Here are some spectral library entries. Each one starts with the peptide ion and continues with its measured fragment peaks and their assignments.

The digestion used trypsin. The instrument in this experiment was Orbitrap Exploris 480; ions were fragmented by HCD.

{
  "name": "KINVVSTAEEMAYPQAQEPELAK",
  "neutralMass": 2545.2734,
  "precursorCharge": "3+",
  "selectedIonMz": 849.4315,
  "mz_array": [115.0864, 119.0490, 120.0806, 123.3999, 129.1020, 130.0860, 136.0754, 147.1125, 185.1647, 198.1236, 201.0869, 218.1500, 226.1187, 227.1026, 259.0927, 297.1558, 331.2339, 340.1865, 411.2238, 425.2143, 455.2976, 471.7664, 493.3135, 498.2621, 518.2094, 526.3730, 536.2881, 537.2307, 547.2802, 554.2564, 554.3658, 555.7925, 557.3293, 637.3251, 641.3973, 668.3579, 686.3714, 717.3185, 720.2858, 742.4454, 780.3525, 797.4034, 813.4822, 814.4172, 885.4666, 893.4355, 942.5249, 964.4728, 996.5011, 1013.5260, 1053.5610, 1071.5670, 1075.5353, 1093.5581, 1109.5162, 1110.5778, 1174.5836, 1202.6075, 1255.6346, 1256.6042, 1273.6436, 1344.6786, 1371.6117, 1436.7080],
  "intensity_array": [62, 42, 32, 34, 158, 60, 787, 127, 55, 53, 28, 93, 243, 44, 55, 94, 67, 48, 34, 74, 89, 43, 33, 32, 49, 28, 120, 27, 88, 152, 144, 521, 465, 99, 34, 42, 106, 26, 30, 50, 63, 53, 111, 90, 319, 55, 163, 63, 68, 95, 29, 534, 36, 32, 62, 999, 31, 89, 33, 48, 334, 36, 32, 80],
  "ann": ["", "", "", "", "y1-H2O", "y1-NH3", "immonium Y", "y1", "", "internal-PQ-CO", "internal-AE", "y2", "internal-PQ", "internal-EP", "internal-EE", "internal-PQA", "y3", "internal-PEL", "internal-PELA", "internal-PQAQ", "b4", "b9^2", "", "y9-H2O^2", "", "a5", "b10^2", "", "y10-NH3^2", "internal-PQAQE", "b5", "y10^2", "y5", "b12^2", "b6", "y6-H2O", "y6", "", "", "b7", "", "y7-NH3", "b8", "", "y8", "", "b9", "", "y9-NH3", "y9", "b10-H2O", "b10", "", "y10-NH3", "", "y10", "", "b11", "b12-H2O", "", "b12", "y12", "", "b13"]
}
Posterior probability: 0.99

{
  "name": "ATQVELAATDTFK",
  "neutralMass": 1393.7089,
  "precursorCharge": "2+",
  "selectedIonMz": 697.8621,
  "mz_array": [110.0712, 120.0808, 129.0659, 129.1022, 130.0863, 136.0756, 143.1179, 145.0971, 147.1128, 155.0815, 156.0768, 171.1129, 173.0920, 175.1190, 183.1129, 185.1651, 199.1806, 200.1395, 201.1236, 207.1132, 212.1029, 215.1394, 227.1756, 228.1347, 230.1135, 243.1340, 251.1506, 269.1613, 283.1406, 294.1817, 301.1508, 339.1664, 356.1940, 395.2296, 400.2196, 411.1989, 429.2093, 437.2144, 452.2518, 470.2379, 510.2567, 524.2839, 536.2819, 558.1832, 602.8139, 611.3033, 627.3469, 633.3369, 635.3524, 646.3259, 673.2105, 680.3446, 681.3442, 682.3403, 734.4203, 747.3746, 753.3777, 785.3967, 786.2944, 857.3292, 866.4620, 977.4944, 995.5041, 1094.5740],
  "intensity_array": [771, 662, 188, 798, 227, 606, 256, 243, 450, 495, 687, 145, 196, 607, 228, 159, 286, 339, 166, 141, 166, 239, 175, 466, 194, 169, 134, 205, 684, 158, 412, 271, 184, 243, 153, 362, 331, 139, 143, 180, 217, 151, 233, 192, 219, 330, 362, 254, 263, 162, 395, 155, 163, 627, 261, 188, 904, 196, 393, 239, 665, 250, 999, 640],
  "ann": ["", "immonium F", "", "y1-H2O", "y1-NH3", "", "", "a2", "y1", "b2-H2O", "", "", "b2", "", "", "", "", "internal-QV-CO", "", "", "internal-TQ-H2O", "internal-EL-CO", "", "internal-QV", "internal-TQ", "internal-EL", "", "", "b3-H2O", "y2", "b3", "", "", "y3", "b4", "", "", "", "", "", "y4", "", "", "", "y11-H2O^2", "y5", "", "", "", "", "", "", "", "y6", "", "", "y7", "", "", "", "y8", "y9-H2O", "y9", "y10"]
}
Posterior probability: 0.99

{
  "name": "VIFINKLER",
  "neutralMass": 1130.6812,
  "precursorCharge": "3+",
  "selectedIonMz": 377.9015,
  "mz_array": [110.0712, 113.0710, 120.0807, 129.1022, 130.0863, 131.0813, 132.1019, 136.0756, 143.1179, 147.1127, 157.1337, 159.0763, 166.0862, 170.1176, 171.1129, 173.1284, 175.1189, 183.1127, 183.1492, 185.1648, 200.1394, 201.1235, 213.1596, 226.1191, 227.1030, 228.1344, 233.1651, 243.1464, 246.6379, 260.6355, 261.1604, 267.1166, 276.1671, 294.1674, 304.1614, 312.1554, 319.1106, 330.1958, 350.1498, 368.1607, 375.2044, 386.7378, 417.2456, 451.7595, 460.2715, 472.2582, 482.1745, 511.2856, 516.8151, 520.2621, 545.3409, 555.3627, 561.2990, 642.3586, 655.3290, 659.3830, 670.3523, 674.3834, 683.3262, 755.4423, 772.4667, 783.4374, 805.4201, 919.5331],
  "intensity_array": [120, 43, 999, 343, 70, 56, 51, 308, 78, 109, 35, 54, 53, 47, 46, 103, 303, 40, 41, 537, 48, 52, 94, 43, 36, 42, 601, 54, 146, 139, 134, 148, 106, 122, 87, 38, 97, 139, 129, 40, 41, 118, 179, 34, 286, 115, 63, 63, 43, 204, 220, 74, 56, 207, 48, 841, 35, 62, 49, 39, 306, 41, 49, 86],
  "ann": ["", "", "immonium F", "", "", "", "", "", "", "", "", "", "", "", "", "", "y1", "", "", "a2", "internal-IN-CO", "", "b2", "", "", "internal-IN", "internal-IF-CO", "internal-NK", "", "", "internal-IF", "", "", "", "y2", "", "", "y5^2", "", "", "internal-FIN", "y6^2", "y3", "y7-NH3^2", "y7^2", "", "", "", "y8^2", "", "y4", "", "", "y5-NH3", "", "y5", "", "", "", "y6-NH3", "y6", "", "", "y7"]
}
Posterior probability: 0.99

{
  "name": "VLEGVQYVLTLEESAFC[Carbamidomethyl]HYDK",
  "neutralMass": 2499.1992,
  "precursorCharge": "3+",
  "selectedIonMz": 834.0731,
  "mz_array": [120.0807, 129.1021, 136.0757, 147.1127, 157.0971, 185.1648, 187.0714, 187.1442, 213.1599, 215.1392, 228.1346, 235.1443, 240.1347, 243.1342, 262.1401, 263.1395, 264.1338, 268.1295, 285.1560, 286.1404, 292.1295, 296.1971, 300.1555, 314.2076, 342.2023, 371.2294, 373.1865, 374.1703, 391.1979, 396.1877, 399.2236, 414.1979, 425.2036, 448.2186, 459.2592, 470.2966, 547.2875, 549.2661, 559.2512, 562.2607, 570.2937, 577.2610, 648.3361, 658.3174, 676.3308, 722.2921, 750.3251, 750.8274, 789.4154, 806.8698, 869.3598, 937.9333, 940.3986, 993.4580, 1027.4296, 1138.4636, 1156.4720, 1267.5049, 1285.5153, 1398.5996, 1499.6482, 1612.7305, 1711.8007, 1875.8802],
  "intensity_array": [55, 78, 63, 49, 43, 999, 86, 58, 495, 113, 79, 54, 73, 143, 57, 73, 60, 69, 171, 102, 107, 36, 96, 37, 63, 61, 37, 64, 143, 109, 117, 72, 82, 89, 40, 46, 68, 40, 105, 143, 38, 78, 36, 36, 67, 160, 40, 46, 94, 57, 157, 43, 118, 48, 224, 51, 224, 52, 305, 205, 267, 215, 70, 41],
  "ann": ["immonium F", "y1-H2O", "immonium Y", "y1", "internal-GV", "a2", "internal-EG", "internal-LT-CO", "b2", "internal-LT", "internal-VQ", "internal-YV-CO", "", "internal-LE", "y2", "internal-YV", "internal-QY-CO", "internal-EGV-H2O", "internal-GVQ", "internal-EGV", "internal-QY", "", "internal-LEG", "a3", "b3", "a4", "", "", "internal-VQY", "", "b4", "internal-EGVQ", "y3", "internal-GVQY", "", "", "", "", "", "y4", "", "", "", "", "", "y5", "y12^2", "y12^2+i", "b7", "y13^2", "y6", "y15^2", "y7", "y16-NH3^2", "y8", "y9-H2O", "y9", "y10-H2O", "y10", "y11", "y12", "y13", "y14", ""]
}
Posterior probability: 0.99